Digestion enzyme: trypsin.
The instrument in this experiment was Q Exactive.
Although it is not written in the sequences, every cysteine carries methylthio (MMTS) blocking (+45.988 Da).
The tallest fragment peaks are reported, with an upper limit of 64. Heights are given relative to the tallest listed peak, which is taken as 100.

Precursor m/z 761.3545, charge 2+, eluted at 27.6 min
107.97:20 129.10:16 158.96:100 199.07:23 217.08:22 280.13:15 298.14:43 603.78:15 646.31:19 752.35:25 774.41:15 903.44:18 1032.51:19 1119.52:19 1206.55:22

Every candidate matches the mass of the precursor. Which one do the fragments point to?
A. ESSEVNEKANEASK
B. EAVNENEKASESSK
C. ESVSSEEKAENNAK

C. Matched b and y ions: 1 for A, 0 for B and 8 for C.

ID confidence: firm
Interpreted peaks:
129.10,y1-H2O
199.07,b2-H2O
217.08,b2
298.14,b3-H2O
603.78,y11^2
646.31,y6
752.35,prec-H2O^2
774.41,y7
903.44,y8
1032.51,y9
1119.52,y10
1206.55,y11